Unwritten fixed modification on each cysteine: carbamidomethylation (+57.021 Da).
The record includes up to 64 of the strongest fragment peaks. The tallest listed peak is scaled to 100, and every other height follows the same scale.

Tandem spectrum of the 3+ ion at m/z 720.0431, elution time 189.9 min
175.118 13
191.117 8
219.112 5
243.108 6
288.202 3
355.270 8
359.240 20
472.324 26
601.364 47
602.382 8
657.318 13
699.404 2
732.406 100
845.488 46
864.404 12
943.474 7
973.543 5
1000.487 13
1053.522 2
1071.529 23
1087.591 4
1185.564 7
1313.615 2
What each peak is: {"y1": 175.118, "y2": 288.202, "y3": 359.240, "y4": 472.324, "y5": 601.364, "y6": 732.406, "y7": 845.488, "y8": 973.543, "y9": 1087.591, "b3": 355.270, "b7": 699.404, "b9": 943.474, "b10": 1000.487, "b11": 1071.529, "b12": 1185.564, "b13": 1313.615, "b13++": 657.318, "b11-H2O": 1053.522, "int(NQ)": 243.108}
Possible identities:
1. KLLTAGDEDGANQLMEIALR	99%
PTMs: none
Molecular formula: C91H156N26O32S
Precursor error: -1.2 ppm
Intensity explained: 91%
Bonds covered: 13 of 19
Organism: Pseudomonas putida
Neutral mass: 2157.107 Da
Residues the ladder does not order: K1-L3, T4-D7, E8-D9

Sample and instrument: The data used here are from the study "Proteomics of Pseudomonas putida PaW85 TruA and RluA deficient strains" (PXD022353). Sampled organism(s): Pseudomonas putida KT2440. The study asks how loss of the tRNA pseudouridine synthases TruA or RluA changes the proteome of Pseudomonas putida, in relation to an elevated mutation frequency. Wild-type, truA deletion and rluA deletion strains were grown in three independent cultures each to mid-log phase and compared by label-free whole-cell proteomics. Recorded for this sample: strain: PaW85 (KT2440 isogenic); material: whole cells; genotype: rluA deletion; medium: M9 glucose + casamino acids; time: mid-log phase. The peptides result from digestion with trypsin. Recorded on LTQ Orbitrap XL.